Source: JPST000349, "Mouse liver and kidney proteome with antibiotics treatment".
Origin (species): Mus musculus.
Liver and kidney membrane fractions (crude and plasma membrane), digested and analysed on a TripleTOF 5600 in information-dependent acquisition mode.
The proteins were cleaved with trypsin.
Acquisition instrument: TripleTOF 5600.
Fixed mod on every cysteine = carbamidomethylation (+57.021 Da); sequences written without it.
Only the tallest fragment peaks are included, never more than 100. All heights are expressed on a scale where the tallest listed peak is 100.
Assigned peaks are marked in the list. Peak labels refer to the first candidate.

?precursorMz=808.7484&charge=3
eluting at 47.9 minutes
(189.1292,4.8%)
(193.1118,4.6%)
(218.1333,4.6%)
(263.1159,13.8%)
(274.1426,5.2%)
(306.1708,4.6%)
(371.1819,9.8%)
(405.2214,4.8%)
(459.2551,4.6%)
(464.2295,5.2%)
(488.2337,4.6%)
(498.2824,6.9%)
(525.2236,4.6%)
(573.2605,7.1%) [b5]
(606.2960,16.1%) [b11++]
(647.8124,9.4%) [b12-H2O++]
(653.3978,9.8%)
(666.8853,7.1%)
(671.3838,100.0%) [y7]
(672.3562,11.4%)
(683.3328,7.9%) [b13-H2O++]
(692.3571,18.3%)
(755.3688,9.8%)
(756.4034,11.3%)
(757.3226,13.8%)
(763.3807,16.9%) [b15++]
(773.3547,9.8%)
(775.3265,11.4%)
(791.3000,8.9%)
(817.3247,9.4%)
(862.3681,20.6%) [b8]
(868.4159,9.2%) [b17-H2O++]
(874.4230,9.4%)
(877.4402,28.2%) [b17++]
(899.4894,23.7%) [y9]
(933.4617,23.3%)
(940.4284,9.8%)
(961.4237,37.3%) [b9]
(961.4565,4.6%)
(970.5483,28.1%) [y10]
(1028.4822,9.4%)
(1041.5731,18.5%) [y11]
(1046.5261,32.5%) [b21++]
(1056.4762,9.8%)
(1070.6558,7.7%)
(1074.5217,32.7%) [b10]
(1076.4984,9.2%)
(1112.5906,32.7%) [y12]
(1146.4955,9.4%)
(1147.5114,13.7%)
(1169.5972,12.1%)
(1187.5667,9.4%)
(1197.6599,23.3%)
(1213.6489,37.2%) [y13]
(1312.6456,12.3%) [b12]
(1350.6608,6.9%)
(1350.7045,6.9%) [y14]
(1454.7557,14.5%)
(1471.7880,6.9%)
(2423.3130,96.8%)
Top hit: RACQGMSAVIHTAAAIDPLGAASR
Chance of being right: 90%
Chemical formula: C100H170N34O32S2 | Calculated monoisotopic mass: 2423.2162 Da | Precursor mass error: +3.0 ppm | Backbone bonds with an ion: 11 of 23 | Measured neutral mass: 2423.223 Da